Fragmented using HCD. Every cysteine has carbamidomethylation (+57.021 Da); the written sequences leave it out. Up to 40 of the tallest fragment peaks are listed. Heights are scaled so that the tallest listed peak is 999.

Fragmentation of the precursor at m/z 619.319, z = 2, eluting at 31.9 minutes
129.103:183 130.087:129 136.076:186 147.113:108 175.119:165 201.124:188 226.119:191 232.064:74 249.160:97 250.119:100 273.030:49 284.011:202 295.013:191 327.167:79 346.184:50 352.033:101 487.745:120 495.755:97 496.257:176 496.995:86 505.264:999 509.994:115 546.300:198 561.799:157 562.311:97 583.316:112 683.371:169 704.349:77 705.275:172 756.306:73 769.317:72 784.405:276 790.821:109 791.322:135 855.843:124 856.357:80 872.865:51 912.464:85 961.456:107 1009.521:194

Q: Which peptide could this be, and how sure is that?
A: DLPQTHSLGNR
Est. probability: 0.99

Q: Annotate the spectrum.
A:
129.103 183 unknown
130.087 129 unknown
136.076 186 unknown
147.113 108 unknown
175.119 165 y1
201.124 188 a2
226.119 191 internal PQ
232.064 74 unknown
249.160 97 unknown
250.119 100 unknown
273.030 49 unknown
284.011 202 unknown
295.013 191 unknown
327.167 79 internal PQT
346.184 50 y3
352.033 101 unknown
487.745 120 unknown
495.755 97 unknown
496.257 176 y9-H2O++
496.995 86 unknown
505.264 999 y9++
509.994 115 unknown
546.300 198 y5
561.799 157 y10++
562.311 97 unknown
583.316 112 unknown
683.371 169 unknown
704.349 77 unknown
705.275 172 unknown
756.306 73 unknown
769.317 72 unknown
784.405 276 y7
790.821 109 unknown
791.322 135 unknown
855.843 124 unknown
856.357 80 unknown
872.865 51 unknown
912.464 85 y8
961.456 107 unknown
1009.521 194 y9

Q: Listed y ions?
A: y1, y3, y5, y7, y8, y9 and y10.